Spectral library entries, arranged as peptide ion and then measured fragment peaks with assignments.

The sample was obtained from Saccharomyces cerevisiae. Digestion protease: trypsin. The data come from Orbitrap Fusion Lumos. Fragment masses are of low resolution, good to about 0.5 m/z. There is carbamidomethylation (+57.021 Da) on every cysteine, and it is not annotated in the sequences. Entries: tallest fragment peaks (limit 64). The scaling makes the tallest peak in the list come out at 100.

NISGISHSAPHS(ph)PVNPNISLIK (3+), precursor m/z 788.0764
129.2	16	?
147.2	20	y1
155.1	10	?
183.2	17	?
200.2	100	a2
201.1	13	?
212.1	10	?
228.1	19	b2
235.2	13	?
260.1	12	y2
266.2	10	?
270.3	9	?
311.1	9	?
325.1	10	?
394.1	11	?
460.2	17	y4
468.8	9	?
472.3	14	?
483.1	9	?
524.4	16	?
525.4	10	?
584.7	10	?
593.6	11	?
635.2	9	b18^3 or b12^2
640.0	20	?
642.3	14	?
643.1	10	?
669.9	9	?
700.2	11	y12^2
704.4	10	?
712.2	11	?
717.6	14	?
725.2	9	?
732.4	9	?
733.7	10	?
745.4	9	?
780.7	22	?
782.4	9	precursor-18^3
784.5	25	y7
785.5	20	?
790.5	11	?
824.7	9	?
831.5	13	?
846.4	16	b17-98^2
852.8	39	?
853.6	18	?
862.5	10	?
864.5	9	?
867.4	9	b9
873.2	11	?
890.3	14	?
891.2	12	?
898.6	11	y8
920.4	11	?
929.0	11	?
943.5	17	?
975.8	14	?
995.5	13	b19^2
1001.7	10	?
1019.3	26	?
1020.3	17	?
1094.6	14	y10
1095.6	14	?
1166.5	10	?
Estimated probability: 95%

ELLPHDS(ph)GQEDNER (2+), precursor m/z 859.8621
129.2	28	?
136.1	17	?
175.1	21	y1
187.1	17	?
215.1	24	a2
225.3	21	b2-18
231.2	22	?
235.2	50	?
243.2	57	b2
248.1	27	?
267.2	18	?
329.9	18	?
340.8	26	?
379.0	23	?
404.4	26	?
418.3	42	y3
419.1	28	?
437.6	17	?
452.2	22	?
530.4	19	?
531.5	22	?
547.1	30	?
563.9	24	?
575.7	23	?
584.8	80	?
589.8	21	?
591.6	19	?
594.1	23	?
598.7	28	?
612.3	21	?
624.7	31	?
633.4	100	y11-98^2
634.2	41	y10^2
636.4	20	?
643.9	16	?
653.7	19	?
662.3	24	y5
663.1	21	?
665.0	19	?
668.8	24	?
670.0	32	?
673.6	31	?
682.4	85	y11^2
683.1	22	?
691.1	22	?
704.1	19	?
723.4	17	?
731.1	20	?
766.9	30	?
780.1	18	?
800.9	21	?
802.2	61	?
811.4	27	?
835.3	20	?
847.4	46	y7
855.8	20	?
865.4	18	?
895.8	17	?
916.4	34	y8-98
1014.3	17	y8
1031.4	47	y9-98
1032.3	33	y9-98 M+1
1169.6	19	b10-17
1265.6	37	y11-98
Estimated probability: 99%

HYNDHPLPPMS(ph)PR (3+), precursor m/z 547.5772
129.1	23	?
136.0	24	imm. Y
175.2	17	y1
183.2	23	?
185.2	20	?
272.2	35	y2
301.2	14	b2
320.1	31	?
321.1	15	?
334.3	18	?
368.3	14	?
374.1	18	?
380.2	18	?
383.0	47	y6^2 or b6^2
389.3	16	?
395.1	17	?
399.2	14	?
404.6	16	?
409.3	19	?
410.6	14	?
421.1	17	?
425.0	14	?
426.6	14	?
433.2	26	?
434.1	36	?
437.5	17	?
438.5	14	?
439.2	15	?
440.0	15	?
444.3	24	?
449.2	36	?
450.1	84	?
451.4	16	?
457.1	23	?
458.4	29	?
460.1	21	?
465.3	15	?
467.1	14	?
475.3	21	?
476.3	17	?
477.2	18	?
479.6	21	?
481.9	28	?
482.8	18	?
485.6	15	?
488.7	18	?
489.5	26	?
498.3	75	?
499.2	100	?
500.1	21	?
502.2	17	?
503.1	15	?
508.4	15	?
515.6	14	?
529.2	22	?
530.1	35	b4
531.2	17	?
557.2	20	?
558.2	15	?
569.3	15	y5-98
649.0	16	?
666.3	47	?
667.2	83	y5 or b5
668.3	15	?
Estimated probability: 99%